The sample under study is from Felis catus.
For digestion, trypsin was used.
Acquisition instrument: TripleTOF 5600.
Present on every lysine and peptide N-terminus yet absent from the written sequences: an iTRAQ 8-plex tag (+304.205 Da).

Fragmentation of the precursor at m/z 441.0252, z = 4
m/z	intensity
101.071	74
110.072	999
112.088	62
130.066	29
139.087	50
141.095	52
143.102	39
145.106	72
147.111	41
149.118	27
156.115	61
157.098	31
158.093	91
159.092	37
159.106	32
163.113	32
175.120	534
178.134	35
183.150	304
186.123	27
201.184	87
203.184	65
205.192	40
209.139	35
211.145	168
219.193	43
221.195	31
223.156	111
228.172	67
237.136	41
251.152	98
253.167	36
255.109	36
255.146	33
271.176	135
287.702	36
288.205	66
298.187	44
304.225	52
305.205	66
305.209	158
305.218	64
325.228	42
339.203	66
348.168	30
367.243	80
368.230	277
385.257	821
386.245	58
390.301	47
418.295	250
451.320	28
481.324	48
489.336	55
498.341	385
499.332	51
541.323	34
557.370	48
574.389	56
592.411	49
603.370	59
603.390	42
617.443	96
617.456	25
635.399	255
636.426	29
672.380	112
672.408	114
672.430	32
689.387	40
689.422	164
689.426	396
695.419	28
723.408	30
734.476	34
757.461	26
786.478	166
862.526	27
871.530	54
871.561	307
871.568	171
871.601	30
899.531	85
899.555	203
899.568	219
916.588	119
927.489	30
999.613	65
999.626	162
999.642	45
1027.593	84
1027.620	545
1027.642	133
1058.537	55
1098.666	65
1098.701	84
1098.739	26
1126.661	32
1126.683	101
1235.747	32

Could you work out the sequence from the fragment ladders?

With a charge of 4+, the precursor at m/z 441.0252 amounts to 1760.072 Da as a neutral molecule.

With water plus a proton (19.018) as the starting point, the y ladder from the C-terminus reads:
y1 175.120: +156.102 = R
y2 288.205: +113.085 = L/I
y3 385.257: +97.052 = P
y4 498.341: +113.084 = L/I
y5 635.399: +137.058 = H
y6 734.476: +99.077 = V
y7 862.526: +128.050 = Q
Whole peptide (MH+) minus the last y ion: 898.55 = a gap, not read here

b series, read from the N-terminus, starting from a proton (1.007):
b1 418.295: +417.288 = L/I with the terminal +304.21
b2 574.389: +156.094 = R
b3 689.426: +115.037 = D
b4 786.478: +97.052 = P
b5 899.568: +113.090 = L/I
b6 1027.620: +128.052 = Q
b7 1126.683: +99.063 = V

The match is LRDPLQVHLPLR (calculated mass 1760.073 Da). The steps do not tell L from I, so the letters chosen there are not shown by the ladders.

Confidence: near certain
Interpreted peaks: 110.072 H immonium, 385.257 y3+, 1027.620 b6+, 175.120 y1+, 689.426 b3+, 498.341 y4+, 183.150 internal-PL-CO, 368.230 y3-NH3+, 635.399 y5+, 418.295 b1+, 899.568 b5+, 871.568 a5+, 211.145 internal-PL, 786.478 b4+, 999.626 a6+, 271.176 y2-NH3+, 672.408 y11++, 223.156 internal-HL-CO, 1126.683 b7+, 251.152 internal-HL, 158.093 y1-NH3+, 1098.701 a7+, 367.243 y3-H2O+, 101.071 Q immonium, 339.203 internal-PLQ, 288.205 y2+, 112.088 R-NH3 immonium, 574.389 b2+, 557.370 b2-NH3+, 390.301 a1+, 237.136 internal-VH, 287.702 b2++, 209.139 internal-VH-CO, 734.476 y6+, 862.526 y7+